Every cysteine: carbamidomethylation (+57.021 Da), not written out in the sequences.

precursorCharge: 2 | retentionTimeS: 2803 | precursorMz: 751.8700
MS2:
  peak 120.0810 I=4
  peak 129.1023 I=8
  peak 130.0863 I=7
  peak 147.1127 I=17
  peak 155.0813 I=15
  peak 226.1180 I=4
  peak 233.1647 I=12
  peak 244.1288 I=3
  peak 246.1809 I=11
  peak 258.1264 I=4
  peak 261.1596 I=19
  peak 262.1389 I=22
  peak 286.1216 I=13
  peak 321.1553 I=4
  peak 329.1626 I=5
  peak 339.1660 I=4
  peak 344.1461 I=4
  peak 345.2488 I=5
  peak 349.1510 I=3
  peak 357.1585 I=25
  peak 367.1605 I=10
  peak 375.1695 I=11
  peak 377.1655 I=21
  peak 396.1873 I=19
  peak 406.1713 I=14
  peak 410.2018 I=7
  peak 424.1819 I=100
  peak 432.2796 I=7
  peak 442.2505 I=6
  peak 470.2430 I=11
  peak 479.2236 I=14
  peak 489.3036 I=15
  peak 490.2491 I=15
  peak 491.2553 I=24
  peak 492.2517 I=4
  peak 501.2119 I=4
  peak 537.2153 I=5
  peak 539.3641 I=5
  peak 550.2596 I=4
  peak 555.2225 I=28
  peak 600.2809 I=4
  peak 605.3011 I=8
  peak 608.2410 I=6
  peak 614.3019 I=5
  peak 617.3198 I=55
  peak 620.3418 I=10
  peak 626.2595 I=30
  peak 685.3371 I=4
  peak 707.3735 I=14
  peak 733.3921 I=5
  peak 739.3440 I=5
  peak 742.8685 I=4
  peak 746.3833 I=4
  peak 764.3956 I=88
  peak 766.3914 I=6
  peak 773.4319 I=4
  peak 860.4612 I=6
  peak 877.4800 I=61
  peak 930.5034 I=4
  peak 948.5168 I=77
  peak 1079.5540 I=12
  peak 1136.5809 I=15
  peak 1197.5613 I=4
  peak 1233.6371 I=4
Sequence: [-17.0265]-QGTPGMALGSMGSVVK
Match confidence: 0.99
PTMs: cyclisation to pyroglutamate on the N-terminus
Elemental formula: C63H107N17O21S2
Monoisotopic mass: 1501.7269 Da
Error: -1.0 ppm
Bonds covered: 13 of 15
Source protein: Transcription factor SOX-2 (SOX2, P48431)
Protein's organism: Homo sapiens
Ion assignments: 424.1819 is b5+, 764.3956 is y8+, 948.5168 is y10+, 877.4800 is y9+, 617.3198 is y13++, 626.2595 is b7+, 555.2225 is b6+, 357.1585 is int(PGMA), 396.1873 is a5+, 147.1127 is y1+, 489.3036 is y5+, 1136.5809 is y12+, 155.0813 is int(PG), 707.3735 is y7+, 406.1713 is b5-H2O+, 286.1216 is int(PGM), 1079.5540 is y11+, 375.1695 is int(MGSV), 470.2430 is int(PGMAL), 246.1809 is y2+, 367.1605 is b4+, 620.3418 is y6+, 129.1023 is y1-H2O+, 432.2796 is y4+, 130.0863 is y1-NH3+, 860.4612 is y9-NH3+, 537.2153 is b6-H2O+, 739.3440 is b8+, 345.2488 is y3+, 930.5034 is y10-H2O+, 1233.6371 is y13+, 746.3833 is y8-H2O+, 339.1660 is a4+, 742.8685 is precursor-H2O++, 226.1180 is int(GSV-H2O), 349.1510 is b4-H2O+, 244.1288 is int(GSV)

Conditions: The sample was obtained from Homo sapiens. Fragmentation type: HCD.